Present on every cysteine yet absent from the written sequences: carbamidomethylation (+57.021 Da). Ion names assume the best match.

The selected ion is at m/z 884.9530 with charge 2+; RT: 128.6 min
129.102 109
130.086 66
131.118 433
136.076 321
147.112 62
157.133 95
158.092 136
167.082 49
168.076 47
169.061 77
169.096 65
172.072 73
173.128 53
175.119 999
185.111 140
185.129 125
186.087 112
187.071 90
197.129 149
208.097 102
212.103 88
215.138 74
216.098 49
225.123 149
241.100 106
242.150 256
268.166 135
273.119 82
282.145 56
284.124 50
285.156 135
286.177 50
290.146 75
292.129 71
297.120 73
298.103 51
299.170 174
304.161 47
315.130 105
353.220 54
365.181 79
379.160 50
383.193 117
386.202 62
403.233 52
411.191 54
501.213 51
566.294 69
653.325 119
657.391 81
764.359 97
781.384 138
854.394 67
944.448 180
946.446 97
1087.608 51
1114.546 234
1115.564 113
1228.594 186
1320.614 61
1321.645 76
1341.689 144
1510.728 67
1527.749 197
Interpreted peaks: y1 (175.119) | y2 (290.146) | y3 (403.233) | y4 (566.294) | y5 (653.325) | y6 (781.384) | y7 (944.448) | y9 (1114.546) | y10 (1228.594) | y11 (1341.689) | y13 (1527.749) | b2 (242.150) | b3 (299.170) | y1-NH3 (158.092) | y2-NH3 (273.119) | y3-NH3 (386.202) | y6-NH3 (764.359) | y13-NH3 (1510.728) | b2-NH3 (225.123) | b3-NH3 (282.145) | b4-NH3 (411.191) | internal GE-H2O (169.061) | internal NG (172.072) | internal QG (186.087) | internal GE (187.071) | internal QS (216.098) | internal LNG (285.156) | internal YQ (292.129) | internal QGE-H2O (297.120) | internal QGE (315.130) | internal YQS (379.160) | imm. Y (136.076)
Sequences that fit:
  LQGELNGLYQSYLDR (confidence 99%)
Calculated mass: 1767.8792 Da
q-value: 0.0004
Source protein: Uncharacterized protein (CHLRE_17g721250v5, A0A2K3CQB1)
Taxon: Chlamydomonas reinhardtii
Measured neutral mass: 1767.891 Da

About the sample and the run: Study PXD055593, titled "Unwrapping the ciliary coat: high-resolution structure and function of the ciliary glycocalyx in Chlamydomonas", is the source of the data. The analysed material came from Chlamydomonas reinhardtii. The sample: strain: M32; genotype: wild type; material: isolated cilia. Enzymatic digestion was performed using trypsin. The peptide ions were fragmented by HCD; the mass spectrometer was Q Exactive HF.